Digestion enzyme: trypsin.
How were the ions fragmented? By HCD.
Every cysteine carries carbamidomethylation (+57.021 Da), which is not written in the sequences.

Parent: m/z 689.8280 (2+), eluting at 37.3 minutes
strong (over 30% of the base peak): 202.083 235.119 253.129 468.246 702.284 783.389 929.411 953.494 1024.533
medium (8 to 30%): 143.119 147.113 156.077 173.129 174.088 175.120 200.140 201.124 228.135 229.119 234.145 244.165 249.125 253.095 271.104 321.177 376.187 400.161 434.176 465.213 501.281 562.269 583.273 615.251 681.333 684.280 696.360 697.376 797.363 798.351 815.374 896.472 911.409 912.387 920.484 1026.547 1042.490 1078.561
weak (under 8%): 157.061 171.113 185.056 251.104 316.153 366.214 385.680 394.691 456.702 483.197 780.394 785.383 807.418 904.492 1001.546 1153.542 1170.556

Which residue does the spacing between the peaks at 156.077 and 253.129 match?
Between the peaks lies a gap of 97.052, matching proline (P), for which the residue mass is 97.053.

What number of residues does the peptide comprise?
Residue count: 11.

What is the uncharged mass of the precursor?
Computed: 1377.641 Da. Method: (m/z − 1.00728) × 2.

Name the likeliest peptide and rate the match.
NSSYFVEWIPH, probability 0.99

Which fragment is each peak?
y1 +H at 156.077, y2 +P at 253.129, y3 +I at 366.214, y5 +EW at 681.333, b2 +NS at 202.083, y2-H2O at 235.119, b2-NH3 at 185.056, b3-H2O at 271.104, a2 at 174.088, FVE internal at 376.187, FVEW internal at 562.269

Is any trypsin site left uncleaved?
No.

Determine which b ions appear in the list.
b2.